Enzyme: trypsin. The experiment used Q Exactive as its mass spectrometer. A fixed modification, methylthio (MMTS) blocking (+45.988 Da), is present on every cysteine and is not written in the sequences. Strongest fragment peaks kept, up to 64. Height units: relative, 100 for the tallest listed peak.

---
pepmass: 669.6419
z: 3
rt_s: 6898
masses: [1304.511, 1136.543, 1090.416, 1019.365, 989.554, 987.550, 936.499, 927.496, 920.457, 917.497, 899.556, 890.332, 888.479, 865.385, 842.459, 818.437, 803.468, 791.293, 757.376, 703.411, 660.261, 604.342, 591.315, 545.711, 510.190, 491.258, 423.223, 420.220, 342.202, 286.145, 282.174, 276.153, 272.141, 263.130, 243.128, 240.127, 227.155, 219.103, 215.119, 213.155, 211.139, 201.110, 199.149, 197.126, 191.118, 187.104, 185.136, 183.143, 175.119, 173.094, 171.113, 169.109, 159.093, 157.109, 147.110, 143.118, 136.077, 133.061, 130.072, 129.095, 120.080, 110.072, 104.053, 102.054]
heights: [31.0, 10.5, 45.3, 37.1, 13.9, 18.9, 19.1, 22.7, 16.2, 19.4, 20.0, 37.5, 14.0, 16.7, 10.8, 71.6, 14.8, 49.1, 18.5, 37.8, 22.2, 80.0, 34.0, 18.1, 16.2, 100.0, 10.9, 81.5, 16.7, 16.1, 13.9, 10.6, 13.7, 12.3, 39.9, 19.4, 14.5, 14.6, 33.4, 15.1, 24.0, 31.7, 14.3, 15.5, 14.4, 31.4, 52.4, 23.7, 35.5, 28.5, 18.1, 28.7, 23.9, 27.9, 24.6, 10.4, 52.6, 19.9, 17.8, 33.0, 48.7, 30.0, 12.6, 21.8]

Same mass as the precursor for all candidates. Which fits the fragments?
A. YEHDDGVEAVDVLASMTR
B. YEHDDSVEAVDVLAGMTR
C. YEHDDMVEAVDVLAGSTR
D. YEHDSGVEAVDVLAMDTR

(C)
The b and y ion matches total 1 for A, 1 for B, 12 for C and 2 for D.

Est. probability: 0.99
Interpreted peaks: imm. E (102.054) | imm. M (104.053) | imm. H (110.072) | y2-NH3^2 (130.072) | imm. Y (136.077) | internal AV-CO (143.118) | y1-H2O (157.109) | internal AV (171.113) | y1 (175.119) | y4 (420.220) | y5 (491.258) | b8^2 (510.190) | b9^2 (545.711) | y6 (604.342) | y7 (703.411) | y8 (818.437) | b7 (890.332) | y9 (917.497) | b9 (1090.416) | b11 (1304.511)